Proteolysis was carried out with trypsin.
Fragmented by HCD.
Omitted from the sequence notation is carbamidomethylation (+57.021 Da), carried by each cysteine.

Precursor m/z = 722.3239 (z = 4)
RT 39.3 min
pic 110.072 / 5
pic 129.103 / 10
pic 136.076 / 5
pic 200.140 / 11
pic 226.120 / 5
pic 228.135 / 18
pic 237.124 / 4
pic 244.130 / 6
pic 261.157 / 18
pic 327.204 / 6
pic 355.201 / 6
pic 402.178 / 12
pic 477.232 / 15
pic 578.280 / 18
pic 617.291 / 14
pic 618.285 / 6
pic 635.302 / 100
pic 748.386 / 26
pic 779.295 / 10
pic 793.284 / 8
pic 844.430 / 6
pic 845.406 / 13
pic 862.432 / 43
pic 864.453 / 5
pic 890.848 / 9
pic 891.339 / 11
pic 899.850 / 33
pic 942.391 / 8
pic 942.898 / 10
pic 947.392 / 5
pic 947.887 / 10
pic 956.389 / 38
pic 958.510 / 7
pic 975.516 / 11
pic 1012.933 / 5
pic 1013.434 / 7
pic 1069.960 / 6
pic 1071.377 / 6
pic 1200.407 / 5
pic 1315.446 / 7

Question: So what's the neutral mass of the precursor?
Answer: Take the m/z, subtract 1.00728, multiply what remains by 4, and you get 2885.266 Da.

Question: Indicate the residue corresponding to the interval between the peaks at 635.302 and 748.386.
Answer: The gap comes to 113.084. The residue that fits is leucine or isoleucine (L/I), residue mass 113.084.

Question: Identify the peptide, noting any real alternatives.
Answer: TYHM[Oxidation]DEYDEDKNPSGIINLGTSENK (prob. 99%)

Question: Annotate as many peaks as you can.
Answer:
110.072	immonium H
129.103	y1-H2O
136.076	immonium Y
200.140	internal IN-CO
228.135	internal IN
237.124	a2
244.130	y2-NH3
261.157	y2
355.201	internal PSGI
402.178	b3
477.232	y4
578.280	y5
617.291	y6-H2O
635.302	y6
748.386	y7
779.295	b12++
793.284	b6
845.406	y8-NH3
862.432	y8
890.848	b15-H2O++
891.339	b15-NH3++
899.850	b15++
947.392	b16-H2O++
947.887	b16-NH3++
956.389	b16++
975.516	y9
1012.933	b17++
1013.434	b17++ M+1
1069.960	b18++
1071.377	b8
1315.446	b10

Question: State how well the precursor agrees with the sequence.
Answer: Theory gives m/z 722.3238; the error is then +0.1 ppm.